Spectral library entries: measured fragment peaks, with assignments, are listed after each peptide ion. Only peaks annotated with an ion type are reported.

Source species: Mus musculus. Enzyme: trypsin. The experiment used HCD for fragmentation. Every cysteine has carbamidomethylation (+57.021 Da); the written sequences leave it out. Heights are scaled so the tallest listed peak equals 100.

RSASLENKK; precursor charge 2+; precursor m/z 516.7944
    101.108 | 3 = immonium K
    102.056 | 2 = immonium E
    112.087 | 6 = immonium R-NH3
    129.102 | 100 = y(1)-H2O
    130.087 | 26 = y(1)-NH3
    147.113 | 28 = y(1)
    257.197 | 2 = y(2)-H2O
    275.208 | 9 = y(2)
    372.228 | 2 = y(3)-NH3
    389.250 | 5 = y(3)
    402.210 | 10 = b(4)
    498.267 | 3 = b(5)-NH3
    507.789 | 6 = precursor-H2O++
    508.280 | 10 = precursor-NH3++
    616.342 | 26 = a(6)
    627.309 | 3 = b(6)-NH3
    644.337 | 39 = b(6)
    730.386 | 10 = a(7)
    741.353 | 12 = b(7)-NH3
    758.379 | 27 = b(7)
    868.462 | 2 = b(8)-H2O
    869.445 | 7 = b(8)-NH3
    886.475 | 25 = b(8)
Probability correct: 0.98

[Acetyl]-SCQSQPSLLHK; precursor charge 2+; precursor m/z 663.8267
    101.071 | 13 = immonium Q
    102.055 | 6 = a(1)
    110.072 | 54 = immonium H
    129.102 | 28 = y(1)-H2O
    130.050 | 18 = b(1)
    130.086 | 17 = y(1)-NH3
    133.043 | 70 = immonium C(cam)
    147.113 | 26 = y(1)
    185.092 | 6 = int PS
    198.087 | 24 = int QS-H2O
    216.098 | 24 = int QS
    223.155 | 5 = int LH-CO
    251.150 | 24 = int LH
    266.161 | 47 = y(2)-H2O
    272.070 | 100 = b(2)-H2O
    280.165 | 15 = int PSL-H2O
    284.172 | 78 = y(2)
    289.096 | 65 = int CQ
    290.080 | 14 = b(2)
    298.176 | 25 = int PSL
    358.118 | 13 = int CQS-H2O
    376.128 | 16 = int CQS
    397.256 | 23 = y(3)
    400.128 | 9 = b(3)-H2O
    411.260 | 12 = int PSLL
    418.139 | 12 = b(3)
    487.160 | 22 = b(4)-H2O
    504.188 | 6 = int CQSQ
    505.171 | 17 = b(4)
    510.339 | 9 = y(4)
    548.319 | 29 = int PSLLH
    597.371 | 11 = y(5)
    676.416 | 12 = y(6)-H2O
    694.424 | 100 = y(6)
    804.472 | 9 = y(7)-H2O
    805.456 | 19 = y(7)-NH3
    909.515 | 34 = y(8)
    1020.549 | 10 = y(9)-NH3
Probability correct: 0.99

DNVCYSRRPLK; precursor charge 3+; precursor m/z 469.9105
    129.103 | 73 = y(1)-H2O
    130.087 | 37 = y(1)-NH3
    133.043 | 15 = immonium C(cam)
    136.076 | 23 = immonium Y
    147.113 | 32 = y(1)
    202.083 | 15 = a(2)
    212.067 | 16 = b(2)-H2O
    213.051 | 20 = b(2)-NH3
    230.077 | 51 = b(2)
    260.107 | 8 = int VC
    357.250 | 12 = y(3)
    378.746 | 7 = y(6)++
    451.272 | 10 = y(7)-H2O++
    451.764 | 15 = y(7)-NH3++
    460.278 | 41 = y(7)++
    531.285 | 11 = y(8)-H2O++
    531.780 | 42 = y(8)-NH3++
    540.293 | 100 = y(8)++
    581.314 | 17 = y(9)-NH3++
    589.827 | 62 = y(9)++
    638.336 | 22 = y(10)-NH3++
    646.849 | 8 = y(10)++
    647.351 | 8 = y(10)++ isotope
    739.458 | 12 = y(6)-NH3
    902.522 | 10 = y(7)-NH3
Probability correct: 0.99